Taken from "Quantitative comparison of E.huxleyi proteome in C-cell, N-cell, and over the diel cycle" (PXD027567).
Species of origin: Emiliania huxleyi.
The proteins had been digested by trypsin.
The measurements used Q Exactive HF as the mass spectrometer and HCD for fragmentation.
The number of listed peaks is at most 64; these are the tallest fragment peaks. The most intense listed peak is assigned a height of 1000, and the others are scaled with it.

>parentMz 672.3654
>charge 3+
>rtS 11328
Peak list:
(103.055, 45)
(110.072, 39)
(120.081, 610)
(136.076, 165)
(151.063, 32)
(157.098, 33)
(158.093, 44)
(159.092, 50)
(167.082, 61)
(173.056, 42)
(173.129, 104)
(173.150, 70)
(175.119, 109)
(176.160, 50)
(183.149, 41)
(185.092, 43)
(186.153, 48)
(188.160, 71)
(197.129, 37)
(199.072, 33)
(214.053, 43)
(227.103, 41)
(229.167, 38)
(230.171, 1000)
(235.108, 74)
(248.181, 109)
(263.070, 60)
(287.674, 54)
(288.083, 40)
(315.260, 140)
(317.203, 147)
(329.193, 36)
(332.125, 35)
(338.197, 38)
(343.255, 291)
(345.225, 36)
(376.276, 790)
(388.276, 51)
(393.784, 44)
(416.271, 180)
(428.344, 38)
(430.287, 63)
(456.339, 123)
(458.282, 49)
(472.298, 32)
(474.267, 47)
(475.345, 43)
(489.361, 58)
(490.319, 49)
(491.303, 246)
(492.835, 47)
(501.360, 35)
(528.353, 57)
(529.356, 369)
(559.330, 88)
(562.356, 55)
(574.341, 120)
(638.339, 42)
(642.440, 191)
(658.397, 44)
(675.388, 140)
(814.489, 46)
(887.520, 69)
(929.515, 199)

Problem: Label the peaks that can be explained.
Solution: 376.276 is y_1; 491.303 is y_2; 638.339 is y_3; 317.203 is b_1; 416.271 is b_2; 529.356 is b_3; 642.440 is b_4; 814.489 is b_6; 929.515 is b_7; 574.341 is y_3-CH4SO; 675.388 is y_4-CH4SO; 388.276 is a_2; 501.360 is a_3; 173.056 is int GD; 235.108 is int FS; 263.070 is int M[Oxidation]D; 288.083 is int GDD; 120.081 is F immonium; 230.171 is tag ion

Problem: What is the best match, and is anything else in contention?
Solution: [TMT6plex]-SVLLGDDFSITM[Oxidation]DK[TMT6plex]
Probability: 99%

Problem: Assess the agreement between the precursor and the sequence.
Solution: Calculation gives m/z 672.3639, hence an error of +2.2 ppm.

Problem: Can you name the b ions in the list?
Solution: b1, b2, b3, b4, b6 and b7.